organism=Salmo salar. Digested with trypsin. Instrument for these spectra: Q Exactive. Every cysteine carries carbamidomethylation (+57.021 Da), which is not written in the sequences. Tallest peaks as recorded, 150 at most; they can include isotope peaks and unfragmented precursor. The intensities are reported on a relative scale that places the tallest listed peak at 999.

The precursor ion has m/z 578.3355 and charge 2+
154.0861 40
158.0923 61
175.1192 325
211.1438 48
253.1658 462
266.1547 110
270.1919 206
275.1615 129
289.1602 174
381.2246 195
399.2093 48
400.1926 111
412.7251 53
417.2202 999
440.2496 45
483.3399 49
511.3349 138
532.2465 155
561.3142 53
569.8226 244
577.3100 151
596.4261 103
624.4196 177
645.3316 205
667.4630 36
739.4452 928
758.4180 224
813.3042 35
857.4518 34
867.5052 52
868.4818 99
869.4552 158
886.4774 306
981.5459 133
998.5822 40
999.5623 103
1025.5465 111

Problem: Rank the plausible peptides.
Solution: IRQLLDQNR
Confidence in the match: 99%

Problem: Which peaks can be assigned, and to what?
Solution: 175.1192: y1 +R, 289.1602: y2 +N, 417.2202: y3 +Q, 532.2465: y4 +D, 645.3316: y5 +L, 758.4180: y6 +L, 886.4774: y7 +Q, 270.1919: b2 +IR, 511.3349: b4 +QL, 624.4196: b5 +L, 739.4452: b6 +D, 867.5052: b7 +Q, 981.5459: b8 +N, 158.0923: y1-NH3, 399.2093: y3-H2O, 400.1926: y3-NH3, 869.4552: y7-NH3, 1025.5465: y8-NH3, 253.1658: b2-NH3, 381.2246: b3-NH3, 483.3399: a4, 596.4261: a5, 569.8226: precursor-NH3^2

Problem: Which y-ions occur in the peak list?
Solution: y1, y2, y3, y4, y5, y6 and y7.

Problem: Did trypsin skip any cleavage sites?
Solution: Cleavage did not occur after R2; the total is 1.